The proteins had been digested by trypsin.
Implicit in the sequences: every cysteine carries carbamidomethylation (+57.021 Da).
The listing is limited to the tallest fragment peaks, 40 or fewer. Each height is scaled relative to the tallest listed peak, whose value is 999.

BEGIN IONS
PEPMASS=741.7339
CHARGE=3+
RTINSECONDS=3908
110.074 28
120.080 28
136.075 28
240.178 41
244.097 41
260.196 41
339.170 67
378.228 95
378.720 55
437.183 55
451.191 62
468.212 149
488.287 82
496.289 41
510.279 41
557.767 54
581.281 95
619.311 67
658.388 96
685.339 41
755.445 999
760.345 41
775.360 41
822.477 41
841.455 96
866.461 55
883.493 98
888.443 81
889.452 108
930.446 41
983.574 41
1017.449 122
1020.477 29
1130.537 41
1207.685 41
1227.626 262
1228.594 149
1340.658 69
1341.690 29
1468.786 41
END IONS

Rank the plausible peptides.
(-17.03)-QLNELPDHSPLLQPGLAELR (very high)

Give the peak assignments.
488.287 → y4
658.388 → y6
755.445 → y7
378.228 → y7++
883.493 → y8
339.170 → b3
468.212 → b4
581.281 → b5
930.446 → b8
1017.449 → b9
557.767 → b10++
1227.626 → b11
1340.658 → b12
1468.786 → b13
866.461 → y8-NH3
451.191 → b4-NH3
775.360 → b7-H2O
244.097 → internal NE
437.183 → internal PDHS
110.074 → immonium H

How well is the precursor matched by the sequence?
Calculation gives m/z 741.7305, hence an error of +4.6 ppm.

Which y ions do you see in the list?
y4, y6, y7 and y8.

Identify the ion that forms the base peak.
Peak at m/z 755.445, assigned y7: the last 7 residues (PGLAELR), charge 1+.